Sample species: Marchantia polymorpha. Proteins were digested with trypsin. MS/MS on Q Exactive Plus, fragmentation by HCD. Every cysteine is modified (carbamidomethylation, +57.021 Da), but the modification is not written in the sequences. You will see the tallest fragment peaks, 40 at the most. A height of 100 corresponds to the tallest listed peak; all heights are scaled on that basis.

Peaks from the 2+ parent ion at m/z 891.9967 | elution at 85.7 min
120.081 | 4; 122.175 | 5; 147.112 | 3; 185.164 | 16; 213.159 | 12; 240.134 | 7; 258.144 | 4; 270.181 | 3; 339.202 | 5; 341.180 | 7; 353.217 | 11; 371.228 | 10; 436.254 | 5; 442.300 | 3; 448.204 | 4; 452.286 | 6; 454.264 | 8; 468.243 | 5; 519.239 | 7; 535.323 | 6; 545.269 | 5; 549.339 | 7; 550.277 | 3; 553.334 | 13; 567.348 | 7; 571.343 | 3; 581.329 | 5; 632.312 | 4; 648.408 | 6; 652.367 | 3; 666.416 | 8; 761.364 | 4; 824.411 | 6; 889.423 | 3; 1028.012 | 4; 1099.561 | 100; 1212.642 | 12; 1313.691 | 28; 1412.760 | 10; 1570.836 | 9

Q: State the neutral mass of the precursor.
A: The calculation (m/z − 1.00728) × 2 returns 1781.979 Da.

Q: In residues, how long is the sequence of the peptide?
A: Length: 17 residues.

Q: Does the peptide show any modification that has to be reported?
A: Nope.

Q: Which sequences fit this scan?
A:
  LVGTVTIPLQEIAGDEK - 99%

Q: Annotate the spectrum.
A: 147.112 -> y1; 185.164 -> a2; 213.159 -> b2; 258.144 -> y2-H2O; 270.181 -> b3; 339.202 -> int PLQ; 353.217 -> b4-H2O; 371.228 -> b4; 448.204 -> y4; 452.286 -> b5-H2O; 468.243 -> int PLQE; 519.239 -> y5; 553.334 -> b6-H2O; 571.343 -> b6; 581.329 -> int PLQEI; 652.367 -> int PLQEIA; 666.416 -> b7-H2O; 761.364 -> y7; 889.423 -> y8; 1099.561 -> y10; 1212.642 -> y11; 1313.691 -> y12; 1412.760 -> y13; 1570.836 -> y15

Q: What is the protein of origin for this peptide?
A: C2 domain-containing protein (MARPO_0015s0136, A0A2R6XGX5), residues 87 to 103.

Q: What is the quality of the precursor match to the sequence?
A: m/z (calc) = 891.9960; error = +0.8 ppm.

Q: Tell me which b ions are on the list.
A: b2, b3, b4 and b6.